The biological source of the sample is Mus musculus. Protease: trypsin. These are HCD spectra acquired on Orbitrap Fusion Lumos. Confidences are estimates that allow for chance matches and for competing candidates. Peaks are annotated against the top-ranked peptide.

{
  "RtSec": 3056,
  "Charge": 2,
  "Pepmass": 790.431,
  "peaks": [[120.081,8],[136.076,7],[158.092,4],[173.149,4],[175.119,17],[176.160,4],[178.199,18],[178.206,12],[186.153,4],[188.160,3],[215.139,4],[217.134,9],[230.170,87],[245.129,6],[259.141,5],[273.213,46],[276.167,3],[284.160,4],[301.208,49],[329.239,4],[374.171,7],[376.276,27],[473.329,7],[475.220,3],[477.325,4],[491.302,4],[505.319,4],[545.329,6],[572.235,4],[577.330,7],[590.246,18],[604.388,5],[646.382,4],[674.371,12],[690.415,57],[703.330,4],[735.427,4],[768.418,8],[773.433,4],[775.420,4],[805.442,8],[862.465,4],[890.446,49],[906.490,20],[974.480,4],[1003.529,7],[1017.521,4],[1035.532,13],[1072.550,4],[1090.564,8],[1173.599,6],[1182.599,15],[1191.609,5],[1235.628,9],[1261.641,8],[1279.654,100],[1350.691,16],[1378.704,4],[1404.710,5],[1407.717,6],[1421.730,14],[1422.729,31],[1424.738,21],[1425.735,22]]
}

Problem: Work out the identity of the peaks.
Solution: y1 +R (175.119), y2 +T (276.167), y5 +STL (577.330), y6 +I (690.415), y7 +D (805.442), y8 +T (906.490), y9 +E (1035.532), y10 +F (1182.599), y11 +P (1279.654), b1 +[+229.1629]-A (301.208), b3 +PF (545.329), b4 +E (674.371), b5 +T (775.420), b6 +D (890.446), b7 +I (1003.529), b8 +S (1090.564), b9 +T (1191.609), y1-NH3 (158.092), y2-NH3 (259.141), y9-H2O (1017.521), y11-H2O (1261.641), b8-H2O (1072.550), b9-H2O (1173.599), a1 (273.213), int. TL (215.139), int. PF-CO (217.134), int. PF (245.129), int. PFE (374.171), int. PFET (475.220), int. PFETD (590.246), int. PFETDI (703.330), imm F (120.081), whole tag (230.170)

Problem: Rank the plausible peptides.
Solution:
#1 [+229.1629]-APFETDISTLTR - 99%

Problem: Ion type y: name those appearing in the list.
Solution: y1, y2, y5, y6, y7, y8, y9, y10 and y11.

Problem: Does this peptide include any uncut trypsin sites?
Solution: None were missed.

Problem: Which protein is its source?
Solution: Fructose-1,6-bisphosphatase 1 (Fbp1, Q9QXD6), residues 5 to 16.